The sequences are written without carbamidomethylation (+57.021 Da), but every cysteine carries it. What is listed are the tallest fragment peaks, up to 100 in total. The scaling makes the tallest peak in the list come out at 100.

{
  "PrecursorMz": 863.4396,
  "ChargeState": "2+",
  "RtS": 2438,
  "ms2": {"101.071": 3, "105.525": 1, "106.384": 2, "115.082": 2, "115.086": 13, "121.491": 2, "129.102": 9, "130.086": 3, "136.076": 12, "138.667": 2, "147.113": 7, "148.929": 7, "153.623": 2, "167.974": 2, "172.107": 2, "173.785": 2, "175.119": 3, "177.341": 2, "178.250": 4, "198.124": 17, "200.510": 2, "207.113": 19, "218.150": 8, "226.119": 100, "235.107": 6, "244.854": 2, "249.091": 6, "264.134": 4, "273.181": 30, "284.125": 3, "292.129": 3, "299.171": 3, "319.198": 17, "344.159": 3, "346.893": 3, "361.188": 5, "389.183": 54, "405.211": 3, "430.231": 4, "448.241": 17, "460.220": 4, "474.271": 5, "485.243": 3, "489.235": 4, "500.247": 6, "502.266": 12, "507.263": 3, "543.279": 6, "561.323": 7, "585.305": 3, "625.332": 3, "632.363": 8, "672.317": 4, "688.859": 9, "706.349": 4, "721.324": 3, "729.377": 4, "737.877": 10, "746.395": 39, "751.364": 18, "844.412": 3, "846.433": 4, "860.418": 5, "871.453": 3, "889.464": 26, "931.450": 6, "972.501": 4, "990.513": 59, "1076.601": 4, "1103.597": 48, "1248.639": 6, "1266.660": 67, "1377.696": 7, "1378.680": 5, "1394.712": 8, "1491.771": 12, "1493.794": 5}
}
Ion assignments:
- 147.11: y1
- 218.15: y2
- 319.20: y3
- 448.24: y4
- 561.32: y5
- 632.36: y6
- 889.46: y8
- 990.51: y9
- 1103.60: y10
- 1266.66: y11
- 1394.71: y12
- 1491.77: y13
- 235.11: b2
- 460.22: b4
- 129.10: y1-H2O
- 130.09: y1-NH3
- 430.23: y4-H2O
- 729.38: y7-NH3
- 871.45: y8-H2O
- 972.50: y9-H2O
- 1248.64: y11-H2O
- 1377.70: y12-NH3
- 688.86: y12-H2O 2+
- 737.88: y13-NH3 2+
- 207.11: a2
- 198.12: int PQ-CO
- 226.12: int PQ
- 264.13: int QY-CO
- 292.13: int QY
- 299.17: int NAL
- 389.18: int YPQ
- 405.21: int QYL
- 502.27: int PQYL
- 101.07: imm. Q
- 136.08: imm. Y
Rank 1: AYPQYLTE[Methyl]NALETAK
Certainty: strong
Alternative assignments: none in contention
Elemental formula: C78H120N18O26
Calculated mass: 1724.8621 Da
Precursor mass error: +1.5 ppm
Bonds covered: 12 of 14
Observed mass: 1724.865 Da
Order not fixed by the main ion series: A1-Y2, E8-N9

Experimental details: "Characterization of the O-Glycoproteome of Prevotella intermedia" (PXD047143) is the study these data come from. In terms of species, the sample is from Prevotella intermedia ATCC 25611 = DSM 20706. Conditions of this sample: strain: ATCC 25611. Peptides were produced with trypsin as the protease. Instrument | Orbitrap Fusion Lumos.